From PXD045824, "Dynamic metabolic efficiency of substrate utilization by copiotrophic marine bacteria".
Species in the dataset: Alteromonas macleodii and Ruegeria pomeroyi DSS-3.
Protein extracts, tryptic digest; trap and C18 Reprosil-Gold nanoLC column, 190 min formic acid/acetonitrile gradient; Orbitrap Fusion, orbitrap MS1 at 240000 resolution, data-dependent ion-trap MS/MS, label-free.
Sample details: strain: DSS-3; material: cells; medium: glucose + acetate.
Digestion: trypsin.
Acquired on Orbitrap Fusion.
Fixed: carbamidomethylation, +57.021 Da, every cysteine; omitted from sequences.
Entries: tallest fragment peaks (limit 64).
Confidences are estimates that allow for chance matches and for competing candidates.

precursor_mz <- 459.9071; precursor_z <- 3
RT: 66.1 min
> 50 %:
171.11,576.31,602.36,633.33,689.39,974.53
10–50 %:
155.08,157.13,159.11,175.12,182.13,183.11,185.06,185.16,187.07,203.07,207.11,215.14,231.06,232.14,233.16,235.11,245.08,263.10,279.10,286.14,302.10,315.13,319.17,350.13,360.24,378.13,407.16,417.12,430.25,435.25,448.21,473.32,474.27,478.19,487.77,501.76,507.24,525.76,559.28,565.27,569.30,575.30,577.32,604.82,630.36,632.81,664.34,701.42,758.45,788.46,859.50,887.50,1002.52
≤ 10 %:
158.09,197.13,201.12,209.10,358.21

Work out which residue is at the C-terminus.
K, that is, lysine.

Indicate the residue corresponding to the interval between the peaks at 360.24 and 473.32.
With a residue mass of 113.08, leucine or isoleucine (L/I) matches the gap of 113.08.

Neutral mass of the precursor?
Subtract 1.00728 from the m/z and multiply the result by 3: 1376.699 Da.

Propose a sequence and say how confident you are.
IFDDEGVEIGRK
Estimated confidence: 0.99

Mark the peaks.
233.16: a2 | 286.14: internal EGV | 302.10: internal DEG | 360.24: y3 | 378.13: internal FDD | 417.12: internal DDEG | 435.25: y8-H2O^2 | 473.32: y4 | 501.76: y9^2 | 559.28: y10^2 | 602.36: y5 | 632.81: y11^2 | 758.45: y7 | 887.50: y8 | 1002.52: y9
Likely interfering peptide: LGAYDAVLKEGSR (3+, m/z 460.25): 171.11: b2 | 175.12: y1 | 319.17: y3 | 448.21: y4 | 576.31: y5 | 689.39: y6 | 788.46: y7 | 859.50: y8 | 974.53: y9